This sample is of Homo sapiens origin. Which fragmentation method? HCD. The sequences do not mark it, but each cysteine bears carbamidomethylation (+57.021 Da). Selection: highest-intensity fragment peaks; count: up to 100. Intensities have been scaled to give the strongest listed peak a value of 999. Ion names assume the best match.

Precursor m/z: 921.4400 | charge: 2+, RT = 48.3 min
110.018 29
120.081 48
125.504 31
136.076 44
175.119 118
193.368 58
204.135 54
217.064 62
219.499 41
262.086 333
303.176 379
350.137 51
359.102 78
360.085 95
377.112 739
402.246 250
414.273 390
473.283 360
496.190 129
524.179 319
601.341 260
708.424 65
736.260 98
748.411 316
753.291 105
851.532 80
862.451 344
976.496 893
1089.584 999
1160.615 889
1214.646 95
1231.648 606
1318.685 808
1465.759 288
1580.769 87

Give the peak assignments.
mz,ion
120.081,Imm-F
175.119,y1
262.086,b2
303.176,y2
350.137,int(DFS)
359.102,b3-H2O
360.085,b3-NH3
377.112,b3
402.246,y3
473.283,y4
496.190,a4
524.179,b4
601.341,y5
736.260,b7-NH3
748.411,y6
753.291,b7
862.451,y7
976.496,y8
1089.584,y9
1160.615,y10
1231.648,y11
1318.685,y12
1465.759,y13
1580.769,y14

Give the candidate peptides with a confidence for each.
M(+15.99)NDFSAALNNFQAVQR, 90%

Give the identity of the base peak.
m/z 1089.584 is assigned as y9, that is, the last 9 residues (LNNFQAVQR), charge 1+.

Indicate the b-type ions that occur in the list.
b2, b3, b4 and b7.